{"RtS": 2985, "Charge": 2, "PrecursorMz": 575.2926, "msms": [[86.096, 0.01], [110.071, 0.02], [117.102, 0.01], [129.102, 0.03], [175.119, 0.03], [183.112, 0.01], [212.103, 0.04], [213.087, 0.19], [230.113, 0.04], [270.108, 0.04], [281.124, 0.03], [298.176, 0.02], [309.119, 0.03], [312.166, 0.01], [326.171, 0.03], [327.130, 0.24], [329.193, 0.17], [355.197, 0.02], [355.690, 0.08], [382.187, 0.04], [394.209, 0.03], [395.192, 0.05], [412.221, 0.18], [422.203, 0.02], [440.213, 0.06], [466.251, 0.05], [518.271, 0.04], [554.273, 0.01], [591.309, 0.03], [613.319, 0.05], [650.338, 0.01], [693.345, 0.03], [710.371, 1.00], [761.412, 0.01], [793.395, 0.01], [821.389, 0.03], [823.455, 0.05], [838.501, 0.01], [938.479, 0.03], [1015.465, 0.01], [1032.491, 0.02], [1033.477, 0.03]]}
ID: GGPDIPFHPGR
Confidence: 0.99
Modifications: none | Calculated mass: 1148.5727 Da | Explained intensity: 87% | Bonds covered: 8 of 10 | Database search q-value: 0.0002 | Measured neutral mass: 1148.571 Da
Identified fragments: y6 (710.371), b4 (327.130), internal-PD (213.087), a5 (412.221), y3 (329.193), y6^2 (355.690), b5 (440.213), y7 (823.455), y4 (466.251), y5 (613.319), internal-PFH (382.187), y9^2 (518.271), internal-GPD (270.108), b3 (212.103), y8 (938.479), y6-NH3 (693.345), b4-H2O (309.119), y1 (175.119), b8 (821.389), internal-PDI (326.171), imm H (110.071), b5-H2O (422.203), imm L/I (86.096), y3-NH3 (312.166), a8 (793.395)

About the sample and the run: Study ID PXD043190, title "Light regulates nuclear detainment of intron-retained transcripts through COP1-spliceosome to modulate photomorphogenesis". The sample was obtained from Arabidopsis thaliana. Sample conditions: genotype: DCS2 overexpression (YFP tag); treatment: immunoprecipitation bait DCS2 (YFP tag). Digestion protease: trypsin. Fragmentation was carried out by HCD, with Orbitrap Fusion as the instrument.